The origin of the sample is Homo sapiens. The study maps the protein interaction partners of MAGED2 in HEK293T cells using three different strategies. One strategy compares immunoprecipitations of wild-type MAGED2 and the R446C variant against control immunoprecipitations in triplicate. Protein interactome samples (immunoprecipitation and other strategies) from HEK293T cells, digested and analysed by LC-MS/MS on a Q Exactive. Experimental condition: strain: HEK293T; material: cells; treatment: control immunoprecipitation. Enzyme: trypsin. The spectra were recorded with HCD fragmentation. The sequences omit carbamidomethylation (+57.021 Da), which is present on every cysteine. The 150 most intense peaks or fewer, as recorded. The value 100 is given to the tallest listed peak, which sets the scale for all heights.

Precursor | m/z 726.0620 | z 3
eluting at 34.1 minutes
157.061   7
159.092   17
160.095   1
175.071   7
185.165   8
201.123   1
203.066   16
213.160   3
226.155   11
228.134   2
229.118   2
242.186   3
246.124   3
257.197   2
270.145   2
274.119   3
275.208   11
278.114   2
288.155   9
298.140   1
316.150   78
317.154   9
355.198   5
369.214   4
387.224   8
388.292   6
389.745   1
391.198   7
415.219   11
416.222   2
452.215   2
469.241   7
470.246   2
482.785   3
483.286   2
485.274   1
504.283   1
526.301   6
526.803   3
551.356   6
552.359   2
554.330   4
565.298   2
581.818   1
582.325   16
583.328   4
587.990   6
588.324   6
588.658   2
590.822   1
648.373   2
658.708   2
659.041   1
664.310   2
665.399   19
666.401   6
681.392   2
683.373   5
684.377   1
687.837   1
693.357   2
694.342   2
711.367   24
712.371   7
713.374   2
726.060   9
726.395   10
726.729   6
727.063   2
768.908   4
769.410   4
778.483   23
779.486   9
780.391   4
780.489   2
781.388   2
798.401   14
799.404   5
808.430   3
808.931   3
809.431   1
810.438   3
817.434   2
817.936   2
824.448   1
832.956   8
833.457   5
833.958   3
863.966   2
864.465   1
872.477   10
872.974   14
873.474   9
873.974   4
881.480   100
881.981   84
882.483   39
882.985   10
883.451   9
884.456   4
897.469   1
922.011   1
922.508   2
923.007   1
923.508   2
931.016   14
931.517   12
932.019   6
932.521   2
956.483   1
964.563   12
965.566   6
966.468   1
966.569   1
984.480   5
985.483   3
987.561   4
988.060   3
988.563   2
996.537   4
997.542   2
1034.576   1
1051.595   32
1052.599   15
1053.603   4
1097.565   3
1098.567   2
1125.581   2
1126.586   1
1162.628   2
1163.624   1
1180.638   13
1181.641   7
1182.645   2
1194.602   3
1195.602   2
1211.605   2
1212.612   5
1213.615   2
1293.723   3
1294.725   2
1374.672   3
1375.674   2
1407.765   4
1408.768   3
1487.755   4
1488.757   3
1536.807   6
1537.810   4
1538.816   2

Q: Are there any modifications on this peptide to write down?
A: Nope.

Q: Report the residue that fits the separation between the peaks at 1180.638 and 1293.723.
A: The separation is 113.085, consistent with leucine or isoleucine (L/I) at residue mass 113.084.

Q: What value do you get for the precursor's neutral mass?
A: From (m/z − 1.00728) × 3 we get 2175.164 Da.

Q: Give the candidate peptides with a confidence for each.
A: SDLVPKENLESWLNYLKK, 0.99

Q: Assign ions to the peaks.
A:
159.092  W immonium
160.095  W immonium isotope
175.071  a2
185.165  internal LV-CO
201.123  internal DL-CO
203.066  b2
213.160  internal LV
226.155  internal PK
228.134  internal NL
229.118  internal DL
242.186  internal LK
246.124  internal SW-CO
257.197  y2-H2O
274.119  internal SW
275.208  y2
278.114  internal NY
288.155  a3
298.140  b3-H2O
316.150  b3
317.154  b3 isotope
355.198  internal PKE
387.224  a4
388.292  y3
389.745  y6 2+
391.198  internal LNY
415.219  b4
416.222  b4 isotope
469.241  internal PKEN
470.246  internal PKEN isotope
482.785  y7 2+
483.286  y7 2+ isotope
485.274  internal KENL
504.283  internal LNYL
526.301  y8 2+
526.803  y8 2+ isotope
551.356  y4
552.359  y4 isotope
581.818  y9-H2O 2+
582.325  internal PKENL
583.328  internal PKENL isotope
590.822  y9 2+
648.373  y5-NH3
658.708  y16 3+
659.041  y16 3+ isotope
665.399  y5
666.401  y5 isotope
711.367  internal PKENLE
712.371  internal PKENLE isotope
713.374  internal PKENLE 2nd isotope
726.060  precursor 3+
726.395  precursor 3+ isotope
726.729  precursor 3+ 2nd isotope
727.063  precursor 3+ 3rd isotope
768.908  y12 2+
769.410  b7
778.483  y6
779.486  y6 isotope
780.489  y6 2nd isotope
824.448  y13-NH3 2+
832.956  y13 2+
833.457  y13 2+ isotope
833.958  y13 2+ 2nd isotope
872.477  y14-H2O 2+
872.974  y14-NH3 2+
873.474  y14-NH3 2+ isotope
873.974  y14-NH3 2+ 2nd isotope
881.480  y14 2+
881.981  y14 2+ isotope
882.483  y14 2+ 2nd isotope
882.985  y14 2+ 3rd isotope
883.451  b8
884.456  b8 isotope
922.011  y15-H2O 2+
922.508  y15-NH3 2+
923.007  y15-NH3 2+ isotope
923.508  y15-NH3 2+ 2nd isotope
931.016  y15 2+
931.517  y15 2+ isotope
932.019  y15 2+ 2nd isotope
932.521  y15 2+ 3rd isotope
964.563  y7
965.566  y7 isotope
966.569  y7 2nd isotope
987.561  y16 2+
988.060  y16 2+ isotope
988.563  y16 2+ 2nd isotope
996.537  b9
997.542  b9 isotope
1034.576  y8-NH3
1051.595  y8
1052.599  y8 isotope
1053.603  y8 2nd isotope
1125.581  b10
1126.586  b10 isotope
1162.628  y9-H2O
1163.624  y9-H2O isotope
1180.638  y9
1181.641  y9 isotope
1182.645  y9 2nd isotope
1194.602  b11-H2O
1195.602  b11-H2O isotope
1212.612  b11
1213.615  b11 isotope
1293.723  y10
1294.725  y10 isotope
1407.765  y11
1408.768  y11 isotope
1536.807  y12
1537.810  y12 isotope
1538.816  y12 2nd isotope